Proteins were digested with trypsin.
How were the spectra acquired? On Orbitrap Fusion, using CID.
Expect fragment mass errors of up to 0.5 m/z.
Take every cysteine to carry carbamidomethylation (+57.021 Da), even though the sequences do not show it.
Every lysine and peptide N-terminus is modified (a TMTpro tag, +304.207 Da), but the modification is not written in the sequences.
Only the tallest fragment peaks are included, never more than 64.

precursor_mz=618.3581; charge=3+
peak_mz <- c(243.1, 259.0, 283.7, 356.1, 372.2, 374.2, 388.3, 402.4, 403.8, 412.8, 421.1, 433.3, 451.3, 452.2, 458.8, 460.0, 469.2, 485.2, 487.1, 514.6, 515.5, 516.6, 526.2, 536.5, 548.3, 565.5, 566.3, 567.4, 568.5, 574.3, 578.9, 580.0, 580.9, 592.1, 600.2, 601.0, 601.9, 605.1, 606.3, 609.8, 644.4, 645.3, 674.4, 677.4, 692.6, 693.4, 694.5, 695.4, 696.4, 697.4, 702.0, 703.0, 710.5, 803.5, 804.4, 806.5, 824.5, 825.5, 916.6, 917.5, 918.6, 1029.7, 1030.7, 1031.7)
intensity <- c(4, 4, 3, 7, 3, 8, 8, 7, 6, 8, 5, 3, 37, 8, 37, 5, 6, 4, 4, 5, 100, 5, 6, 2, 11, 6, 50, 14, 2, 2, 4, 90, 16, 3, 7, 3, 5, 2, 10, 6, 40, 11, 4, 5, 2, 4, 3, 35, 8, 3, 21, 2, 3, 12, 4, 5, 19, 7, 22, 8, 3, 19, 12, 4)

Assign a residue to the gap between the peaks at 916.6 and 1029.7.
The gap is 113.1, which matches leucine or isoleucine (L/I), residue mass 113.1.

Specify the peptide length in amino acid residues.
Length: 10 residues.

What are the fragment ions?
y(2)^2+: 283.7
y(4)^2+: 412.8
y(1): 451.3
y(1) iso1: 452.2
b(5)^2+: 458.8
y(5)^2+: 469.2
b(6)^2+: 515.5
y(2)-18: 548.3
y(2): 566.3
y(2) iso1: 567.4
b(7)^2+: 580.0
b(8)^2+: 644.4
b(3): 674.4
y(3)-18: 677.4
y(3): 695.4
y(3) iso1: 696.4
b(9)^2+ or y(9)-18^2+: 702.0
b(4): 803.5
b(4) iso1: 804.4
y(4)-18: 806.5
y(4): 824.5
y(4) iso1: 825.5
b(5): 916.6
b(5) iso1: 917.5
b(6): 1029.7
b(6) iso1: 1030.7

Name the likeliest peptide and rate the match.
QQLELLEEDK
Match confidence: firm

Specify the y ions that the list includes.
y1, y2, y3, y4 and y5.

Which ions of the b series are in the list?
b3, b4, b5, b6, b7 and b8.

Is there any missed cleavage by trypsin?
Zero.